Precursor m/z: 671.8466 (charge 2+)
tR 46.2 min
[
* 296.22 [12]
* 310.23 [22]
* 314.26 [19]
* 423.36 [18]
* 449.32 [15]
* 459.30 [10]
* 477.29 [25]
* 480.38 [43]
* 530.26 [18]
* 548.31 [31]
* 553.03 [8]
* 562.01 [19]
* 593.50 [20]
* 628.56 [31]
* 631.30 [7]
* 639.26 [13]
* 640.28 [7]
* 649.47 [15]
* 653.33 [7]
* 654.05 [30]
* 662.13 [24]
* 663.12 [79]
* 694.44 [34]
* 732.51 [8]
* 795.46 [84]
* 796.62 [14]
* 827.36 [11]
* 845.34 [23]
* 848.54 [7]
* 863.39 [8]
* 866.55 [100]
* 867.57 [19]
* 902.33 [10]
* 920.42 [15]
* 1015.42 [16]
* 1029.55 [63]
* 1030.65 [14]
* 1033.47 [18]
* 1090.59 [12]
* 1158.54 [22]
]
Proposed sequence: SPEYATTIGIYK [confident, 99%]
Modified residues: none | Elemental formula: C62H95N13O20 | Precursor mass error: -2.2 ppm | Intensity explained: 86% | Bond coverage: 10 of 11 | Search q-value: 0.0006 | Protein match: Cathepsin propeptide inhibitor domain-containing protein (CGI_10017893, K1Q5X7) | Location: 43-54 | Species: Magallana gigas
Identified fragments:
[
* 296.22 [12] b3-H2O
* 310.23 [22] y2
* 314.26 [19] b3
* 423.36 [18] y3
* 449.32 [15] a4
* 459.30 [10] b4-H2O
* 477.29 [25] b4
* 480.38 [43] y4
* 530.26 [18] b5-H2O
* 548.31 [31] b5
* 553.03 [8] ?
* 562.01 [19] ?
* 593.50 [20] y5
* 628.56 [31] y11²⁺
* 631.30 [7] b6-H2O
* 639.26 [13] ?
* 640.28 [7] ?
* 649.47 [15] b6
* 653.33 [7] ?
* 654.05 [30] ?
* 662.13 [24] ?
* 663.12 [79] precursor-H2O²⁺
* 694.44 [34] y6
* 732.51 [8] b7-H2O
* 795.46 [84] y7
* 796.62 [14] y7 isotope
* 827.36 [11] ?
* 845.34 [23] b8-H2O
* 848.54 [7] y8-H2O
* 863.39 [8] b8
* 866.55 [100] y8
* 867.57 [19] y8 isotope
* 902.33 [10] b9-H2O
* 920.42 [15] b9
* 1015.42 [16] b10-H2O
* 1029.55 [63] y9
* 1030.65 [14] y9 isotope
* 1033.47 [18] b10
* 1090.59 [12] ?
* 1158.54 [22] y10
]

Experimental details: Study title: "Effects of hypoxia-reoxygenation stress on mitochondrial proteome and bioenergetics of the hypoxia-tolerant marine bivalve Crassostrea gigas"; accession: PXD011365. Source species: Magallana gigas. Experimental condition: material: gill mitochondria. For digestion, trypsin was used. Fragmentation used: CID. Fragment tolerance: 0.5 m/z.